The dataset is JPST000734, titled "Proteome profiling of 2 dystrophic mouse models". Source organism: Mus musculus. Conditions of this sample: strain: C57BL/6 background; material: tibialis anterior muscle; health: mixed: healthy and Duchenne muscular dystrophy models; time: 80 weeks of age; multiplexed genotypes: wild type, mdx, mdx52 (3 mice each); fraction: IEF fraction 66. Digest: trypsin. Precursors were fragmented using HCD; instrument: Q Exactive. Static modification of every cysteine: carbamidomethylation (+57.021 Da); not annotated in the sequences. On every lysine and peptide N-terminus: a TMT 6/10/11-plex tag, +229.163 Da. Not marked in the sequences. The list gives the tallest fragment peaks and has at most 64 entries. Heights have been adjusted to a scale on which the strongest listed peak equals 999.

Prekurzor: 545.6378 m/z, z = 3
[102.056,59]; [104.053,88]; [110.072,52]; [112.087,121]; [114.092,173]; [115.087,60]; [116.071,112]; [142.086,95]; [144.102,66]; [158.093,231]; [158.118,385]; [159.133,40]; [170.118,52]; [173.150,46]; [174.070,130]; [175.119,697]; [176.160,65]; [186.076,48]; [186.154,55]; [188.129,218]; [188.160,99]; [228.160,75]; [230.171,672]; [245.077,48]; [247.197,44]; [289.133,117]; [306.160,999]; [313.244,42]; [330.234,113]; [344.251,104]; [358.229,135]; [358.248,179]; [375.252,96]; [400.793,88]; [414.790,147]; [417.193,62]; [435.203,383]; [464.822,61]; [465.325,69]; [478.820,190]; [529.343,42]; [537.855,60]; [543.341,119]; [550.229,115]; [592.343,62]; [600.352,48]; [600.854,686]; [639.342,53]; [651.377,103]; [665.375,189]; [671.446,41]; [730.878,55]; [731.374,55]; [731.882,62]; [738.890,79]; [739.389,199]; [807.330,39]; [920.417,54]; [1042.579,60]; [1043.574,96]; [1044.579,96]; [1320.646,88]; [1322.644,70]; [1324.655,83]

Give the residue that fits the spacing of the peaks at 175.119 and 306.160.
The separation is 131.041, consistent with methionine (M) at residue mass 131.040.

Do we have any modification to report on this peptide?
No modification to report.

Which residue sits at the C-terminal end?
Arginine, symbol R.

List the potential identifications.
QKLQEDEMR
P(correct): 0.99

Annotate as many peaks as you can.
175.119 is y1 | 306.160 is y2 | 435.203 is y3 | 550.229 is y4 | 807.330 is y6 | 920.417 is y7 | 639.342 is y8++ | 358.229 is b1 | 358.248 is b2++ | 414.790 is b3++ | 478.820 is b4++ | 543.341 is b5++ | 600.854 is b6++ | 665.375 is b7++ | 158.093 is y1-NH3 | 289.133 is y2-NH3 | 417.193 is y3-H2O | 592.343 is b6-NH3++ | 330.234 is a1 | 245.077 is int ED | 102.056 is immonium E | 104.053 is immonium M | 112.087 is immonium R-NH3 | 230.171 is cleaved tag

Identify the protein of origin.
UBX domain-containing protein 1 (Ubxn1, Q922Y1), residues 136 to 144.